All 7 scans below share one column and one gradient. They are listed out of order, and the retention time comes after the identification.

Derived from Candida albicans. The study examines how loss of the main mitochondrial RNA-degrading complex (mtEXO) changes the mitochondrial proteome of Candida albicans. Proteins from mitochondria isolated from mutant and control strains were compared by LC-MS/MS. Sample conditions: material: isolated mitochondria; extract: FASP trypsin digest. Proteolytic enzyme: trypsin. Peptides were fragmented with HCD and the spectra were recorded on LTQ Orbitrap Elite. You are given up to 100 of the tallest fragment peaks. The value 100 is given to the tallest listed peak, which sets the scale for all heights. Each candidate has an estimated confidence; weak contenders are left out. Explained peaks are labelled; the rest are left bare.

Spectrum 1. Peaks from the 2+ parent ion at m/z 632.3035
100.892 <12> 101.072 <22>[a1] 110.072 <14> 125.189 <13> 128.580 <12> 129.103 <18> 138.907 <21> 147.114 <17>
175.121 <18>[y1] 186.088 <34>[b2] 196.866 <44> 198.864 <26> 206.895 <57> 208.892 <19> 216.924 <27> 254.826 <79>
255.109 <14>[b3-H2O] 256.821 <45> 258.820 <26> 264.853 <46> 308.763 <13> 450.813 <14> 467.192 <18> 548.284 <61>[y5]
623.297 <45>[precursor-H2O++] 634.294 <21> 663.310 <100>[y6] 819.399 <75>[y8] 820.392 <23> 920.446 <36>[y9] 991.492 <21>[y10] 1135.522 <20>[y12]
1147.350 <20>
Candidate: QGSATGVN[+0.9840]GSQTR - secure
RT (min): 18.9

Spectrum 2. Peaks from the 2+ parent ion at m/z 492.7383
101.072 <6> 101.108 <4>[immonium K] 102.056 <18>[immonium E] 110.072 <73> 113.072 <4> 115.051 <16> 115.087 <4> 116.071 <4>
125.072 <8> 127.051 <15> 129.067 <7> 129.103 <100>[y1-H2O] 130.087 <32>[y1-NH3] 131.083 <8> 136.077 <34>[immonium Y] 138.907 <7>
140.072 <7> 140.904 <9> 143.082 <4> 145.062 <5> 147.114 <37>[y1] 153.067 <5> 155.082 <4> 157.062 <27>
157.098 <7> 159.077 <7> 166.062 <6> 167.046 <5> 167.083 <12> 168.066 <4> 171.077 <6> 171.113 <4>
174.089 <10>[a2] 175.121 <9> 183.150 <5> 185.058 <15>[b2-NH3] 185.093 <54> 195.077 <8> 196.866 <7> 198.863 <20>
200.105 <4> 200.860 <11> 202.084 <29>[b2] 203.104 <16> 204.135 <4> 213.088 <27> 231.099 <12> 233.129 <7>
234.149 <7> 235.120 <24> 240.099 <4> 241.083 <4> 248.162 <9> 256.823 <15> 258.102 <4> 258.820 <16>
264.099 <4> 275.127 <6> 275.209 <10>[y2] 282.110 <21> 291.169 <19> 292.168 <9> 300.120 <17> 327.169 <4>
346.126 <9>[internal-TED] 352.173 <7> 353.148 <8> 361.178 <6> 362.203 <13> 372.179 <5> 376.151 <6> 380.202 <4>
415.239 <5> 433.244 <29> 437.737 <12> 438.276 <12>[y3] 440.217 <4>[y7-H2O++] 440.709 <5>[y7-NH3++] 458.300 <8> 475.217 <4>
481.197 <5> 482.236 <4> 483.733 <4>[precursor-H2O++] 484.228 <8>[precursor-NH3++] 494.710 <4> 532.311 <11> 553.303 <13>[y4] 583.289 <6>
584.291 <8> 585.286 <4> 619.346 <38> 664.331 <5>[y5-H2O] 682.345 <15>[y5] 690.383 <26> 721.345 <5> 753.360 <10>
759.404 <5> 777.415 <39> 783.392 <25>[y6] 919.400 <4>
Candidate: SNTEDYKK - secure
RT (min): 22.4

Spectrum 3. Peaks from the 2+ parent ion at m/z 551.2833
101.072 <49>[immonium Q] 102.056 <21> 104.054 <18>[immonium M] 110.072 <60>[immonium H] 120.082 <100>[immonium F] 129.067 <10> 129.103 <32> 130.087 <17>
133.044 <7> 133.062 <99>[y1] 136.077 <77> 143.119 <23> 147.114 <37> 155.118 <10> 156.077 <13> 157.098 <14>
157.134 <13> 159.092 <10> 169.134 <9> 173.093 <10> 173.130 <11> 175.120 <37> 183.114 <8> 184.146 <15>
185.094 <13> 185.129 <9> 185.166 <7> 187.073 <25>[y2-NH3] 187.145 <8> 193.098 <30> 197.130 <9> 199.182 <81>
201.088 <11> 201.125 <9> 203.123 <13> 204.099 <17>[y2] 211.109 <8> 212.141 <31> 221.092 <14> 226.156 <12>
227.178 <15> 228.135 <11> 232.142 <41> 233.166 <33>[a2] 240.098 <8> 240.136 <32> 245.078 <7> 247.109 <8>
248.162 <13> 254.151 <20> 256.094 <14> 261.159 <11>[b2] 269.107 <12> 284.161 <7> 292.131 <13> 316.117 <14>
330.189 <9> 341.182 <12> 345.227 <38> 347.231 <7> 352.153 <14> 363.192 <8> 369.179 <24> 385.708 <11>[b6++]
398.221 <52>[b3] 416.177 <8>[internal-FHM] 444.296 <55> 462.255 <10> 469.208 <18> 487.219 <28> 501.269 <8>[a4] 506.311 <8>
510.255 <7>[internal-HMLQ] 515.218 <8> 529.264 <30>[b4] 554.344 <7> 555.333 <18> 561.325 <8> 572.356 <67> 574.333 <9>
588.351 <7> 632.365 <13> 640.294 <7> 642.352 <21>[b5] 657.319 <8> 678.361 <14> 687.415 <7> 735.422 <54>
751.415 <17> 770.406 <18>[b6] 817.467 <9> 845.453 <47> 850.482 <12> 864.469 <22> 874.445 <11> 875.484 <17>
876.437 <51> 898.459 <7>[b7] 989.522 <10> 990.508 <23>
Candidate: LFHMLQQAN - secure
RT (min): 68.2

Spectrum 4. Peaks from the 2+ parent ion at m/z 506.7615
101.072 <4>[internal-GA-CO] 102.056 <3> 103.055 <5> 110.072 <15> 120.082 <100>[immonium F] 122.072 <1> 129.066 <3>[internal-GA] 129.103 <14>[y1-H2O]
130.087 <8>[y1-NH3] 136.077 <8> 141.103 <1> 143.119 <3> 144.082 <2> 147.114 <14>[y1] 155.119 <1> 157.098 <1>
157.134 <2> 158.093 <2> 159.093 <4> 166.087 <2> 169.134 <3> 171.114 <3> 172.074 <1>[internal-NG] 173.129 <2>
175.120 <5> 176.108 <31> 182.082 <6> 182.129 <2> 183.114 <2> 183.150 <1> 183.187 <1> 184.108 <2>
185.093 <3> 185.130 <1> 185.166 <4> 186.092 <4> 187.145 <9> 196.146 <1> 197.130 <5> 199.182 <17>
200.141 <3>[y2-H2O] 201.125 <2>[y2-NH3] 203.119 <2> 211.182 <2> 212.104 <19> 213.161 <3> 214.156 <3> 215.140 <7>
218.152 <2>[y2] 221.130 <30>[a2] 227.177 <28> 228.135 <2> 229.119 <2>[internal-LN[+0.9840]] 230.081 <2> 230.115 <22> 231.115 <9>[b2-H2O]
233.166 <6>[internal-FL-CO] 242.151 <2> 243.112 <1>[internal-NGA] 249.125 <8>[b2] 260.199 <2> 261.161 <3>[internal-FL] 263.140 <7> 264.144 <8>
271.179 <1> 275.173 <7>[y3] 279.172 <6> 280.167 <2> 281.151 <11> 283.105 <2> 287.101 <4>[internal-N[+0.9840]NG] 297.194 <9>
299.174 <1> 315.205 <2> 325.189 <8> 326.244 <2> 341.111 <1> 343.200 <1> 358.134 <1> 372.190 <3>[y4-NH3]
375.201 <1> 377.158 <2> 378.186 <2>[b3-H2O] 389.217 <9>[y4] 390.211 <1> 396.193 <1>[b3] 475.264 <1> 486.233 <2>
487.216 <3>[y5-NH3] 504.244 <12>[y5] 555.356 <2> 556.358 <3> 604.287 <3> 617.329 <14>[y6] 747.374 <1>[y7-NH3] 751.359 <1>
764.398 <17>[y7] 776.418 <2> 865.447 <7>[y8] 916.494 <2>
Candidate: FTFLN[+0.9840]NGAK - probable / FTFLNN[+0.9840]GAK - outside chance
RT (min): 72.2

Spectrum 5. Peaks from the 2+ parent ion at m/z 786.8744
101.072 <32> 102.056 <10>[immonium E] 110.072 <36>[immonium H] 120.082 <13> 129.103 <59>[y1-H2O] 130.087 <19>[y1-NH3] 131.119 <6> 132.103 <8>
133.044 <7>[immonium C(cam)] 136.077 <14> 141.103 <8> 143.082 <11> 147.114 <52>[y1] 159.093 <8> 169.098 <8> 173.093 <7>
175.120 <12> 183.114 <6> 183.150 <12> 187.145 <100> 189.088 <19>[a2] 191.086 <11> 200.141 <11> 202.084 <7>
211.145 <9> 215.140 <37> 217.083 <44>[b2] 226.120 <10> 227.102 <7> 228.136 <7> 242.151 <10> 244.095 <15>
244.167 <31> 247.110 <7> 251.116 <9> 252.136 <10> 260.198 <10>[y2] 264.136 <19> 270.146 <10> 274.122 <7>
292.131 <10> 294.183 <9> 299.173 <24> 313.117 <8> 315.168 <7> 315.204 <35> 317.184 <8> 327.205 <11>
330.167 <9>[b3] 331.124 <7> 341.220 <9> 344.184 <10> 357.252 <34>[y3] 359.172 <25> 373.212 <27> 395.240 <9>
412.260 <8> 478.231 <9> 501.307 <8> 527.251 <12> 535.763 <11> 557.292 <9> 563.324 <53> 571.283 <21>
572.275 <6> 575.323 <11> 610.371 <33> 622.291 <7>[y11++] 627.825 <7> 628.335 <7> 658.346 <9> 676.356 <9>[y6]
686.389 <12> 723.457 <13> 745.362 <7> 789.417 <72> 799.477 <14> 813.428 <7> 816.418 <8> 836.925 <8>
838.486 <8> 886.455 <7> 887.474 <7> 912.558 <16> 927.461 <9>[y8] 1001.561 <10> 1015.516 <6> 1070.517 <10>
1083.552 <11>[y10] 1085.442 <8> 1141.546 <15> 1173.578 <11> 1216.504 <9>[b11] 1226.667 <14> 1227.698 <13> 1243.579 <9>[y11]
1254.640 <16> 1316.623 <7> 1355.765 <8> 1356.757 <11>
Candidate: SELC[+57.0215]GVNHGMMPIK - secure
RT (min): 59.7

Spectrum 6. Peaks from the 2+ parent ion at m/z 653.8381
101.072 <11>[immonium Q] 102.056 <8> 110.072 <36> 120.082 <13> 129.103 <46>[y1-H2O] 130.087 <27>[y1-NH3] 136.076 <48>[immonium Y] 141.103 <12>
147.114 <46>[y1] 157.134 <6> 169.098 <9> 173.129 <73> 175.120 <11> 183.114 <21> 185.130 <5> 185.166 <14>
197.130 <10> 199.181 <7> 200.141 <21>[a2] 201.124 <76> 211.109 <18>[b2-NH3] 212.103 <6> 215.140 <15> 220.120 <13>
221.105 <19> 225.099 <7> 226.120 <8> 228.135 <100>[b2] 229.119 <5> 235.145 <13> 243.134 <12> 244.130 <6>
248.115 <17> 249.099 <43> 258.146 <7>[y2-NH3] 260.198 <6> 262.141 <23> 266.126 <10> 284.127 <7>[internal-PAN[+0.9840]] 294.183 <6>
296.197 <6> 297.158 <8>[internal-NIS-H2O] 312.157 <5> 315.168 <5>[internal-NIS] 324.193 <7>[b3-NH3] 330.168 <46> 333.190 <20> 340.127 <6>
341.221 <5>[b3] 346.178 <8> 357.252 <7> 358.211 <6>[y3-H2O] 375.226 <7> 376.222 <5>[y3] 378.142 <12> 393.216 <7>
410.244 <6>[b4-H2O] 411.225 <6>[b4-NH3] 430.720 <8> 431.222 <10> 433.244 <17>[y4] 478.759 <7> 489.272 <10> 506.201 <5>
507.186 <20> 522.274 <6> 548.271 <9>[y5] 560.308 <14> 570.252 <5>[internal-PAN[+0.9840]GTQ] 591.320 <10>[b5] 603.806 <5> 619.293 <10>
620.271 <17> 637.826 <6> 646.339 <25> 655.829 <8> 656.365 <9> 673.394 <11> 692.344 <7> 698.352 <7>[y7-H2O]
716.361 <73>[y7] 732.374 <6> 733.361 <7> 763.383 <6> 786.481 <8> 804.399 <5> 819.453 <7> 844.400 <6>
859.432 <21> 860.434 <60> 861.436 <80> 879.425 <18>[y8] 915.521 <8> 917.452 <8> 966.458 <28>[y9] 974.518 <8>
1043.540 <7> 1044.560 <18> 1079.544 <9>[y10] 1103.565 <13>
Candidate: LNISYPAN[+0.9840]GTQK - secure
RT (min): 56.9

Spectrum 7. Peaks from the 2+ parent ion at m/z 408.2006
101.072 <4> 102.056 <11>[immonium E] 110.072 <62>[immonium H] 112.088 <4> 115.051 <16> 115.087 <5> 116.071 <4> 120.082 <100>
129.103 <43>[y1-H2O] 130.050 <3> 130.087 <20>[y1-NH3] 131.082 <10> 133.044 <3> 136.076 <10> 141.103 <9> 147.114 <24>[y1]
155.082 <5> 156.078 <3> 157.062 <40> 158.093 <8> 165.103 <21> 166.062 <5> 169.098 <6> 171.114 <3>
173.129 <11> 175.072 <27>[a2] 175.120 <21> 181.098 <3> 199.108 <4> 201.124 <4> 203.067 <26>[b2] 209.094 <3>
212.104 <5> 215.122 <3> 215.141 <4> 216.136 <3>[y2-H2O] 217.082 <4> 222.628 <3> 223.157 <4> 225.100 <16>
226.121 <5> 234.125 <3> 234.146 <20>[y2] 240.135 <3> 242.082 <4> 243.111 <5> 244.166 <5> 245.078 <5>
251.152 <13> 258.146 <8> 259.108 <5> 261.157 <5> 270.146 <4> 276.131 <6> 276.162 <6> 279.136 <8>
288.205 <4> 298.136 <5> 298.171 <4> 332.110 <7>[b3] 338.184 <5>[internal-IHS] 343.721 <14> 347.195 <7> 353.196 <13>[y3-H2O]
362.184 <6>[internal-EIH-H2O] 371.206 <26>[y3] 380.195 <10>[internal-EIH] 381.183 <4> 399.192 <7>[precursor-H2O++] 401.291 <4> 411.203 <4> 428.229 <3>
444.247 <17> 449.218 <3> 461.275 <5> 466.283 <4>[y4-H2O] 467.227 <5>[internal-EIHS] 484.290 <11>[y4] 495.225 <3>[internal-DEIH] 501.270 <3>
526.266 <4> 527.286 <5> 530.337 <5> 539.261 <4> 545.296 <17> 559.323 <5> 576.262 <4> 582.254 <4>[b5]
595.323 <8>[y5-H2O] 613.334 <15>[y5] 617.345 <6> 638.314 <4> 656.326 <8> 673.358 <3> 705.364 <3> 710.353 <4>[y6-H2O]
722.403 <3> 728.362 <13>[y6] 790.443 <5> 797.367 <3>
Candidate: SDEIHSK - secure
RT (min): 26.0